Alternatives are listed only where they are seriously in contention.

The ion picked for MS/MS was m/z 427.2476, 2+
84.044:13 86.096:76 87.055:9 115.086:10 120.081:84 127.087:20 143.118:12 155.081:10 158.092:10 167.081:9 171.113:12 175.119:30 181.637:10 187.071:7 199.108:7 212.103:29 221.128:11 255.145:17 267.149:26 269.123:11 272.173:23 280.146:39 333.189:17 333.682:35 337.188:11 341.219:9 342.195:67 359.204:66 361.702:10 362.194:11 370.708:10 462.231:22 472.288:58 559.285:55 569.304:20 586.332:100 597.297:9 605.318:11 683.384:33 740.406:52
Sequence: LGPNLSPR (almost certain)
PTMs: none | Formula: C37H64N12O11 | Calculated monoisotopic mass: 852.4818 Da | Error: -1.3 ppm | Backbone bonds with an ion: 7 of 7 | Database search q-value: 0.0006 | Neutral mass: 852.481 Da | Stretches of unproven order: none
Peak labels:
84.044 13 unassigned
86.096 76 Imm-L/I
87.055 9 Imm-N
115.086 10 unassigned
120.081 84 unassigned
127.087 20 int(GP-CO)
143.118 12 a2
155.081 10 int(GP)
158.092 10 y1-NH3
167.081 9 unassigned
171.113 12 b2
175.119 30 y1
181.637 10 unassigned
187.071 7 unassigned
199.108 7 unassigned
212.103 29 int(PN)
221.128 11 unassigned
255.145 17 y2-NH3
267.149 26 unassigned
269.123 11 int(GPN)
272.173 23 y2
280.146 39 unassigned
333.189 17 y6-H2O++
333.682 35 y6-NH3++
337.188 11 unassigned
341.219 9 unassigned
342.195 67 y6++
359.204 66 y3
361.702 10 y7-H2O++
362.194 11 y7-NH3++
370.708 10 y7++
462.231 22 unassigned
472.288 58 y4
559.285 55 unassigned
569.304 20 y5-NH3
586.332 100 y5
597.297 9 unassigned
605.318 11 unassigned
683.384 33 y6
740.406 52 y7

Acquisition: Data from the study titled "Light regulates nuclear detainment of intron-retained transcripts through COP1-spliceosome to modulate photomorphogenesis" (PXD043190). Source species: Arabidopsis thaliana. Protease for the digest: trypsin. Note that the data were acquired on Orbitrap Fusion with HCD fragmentation.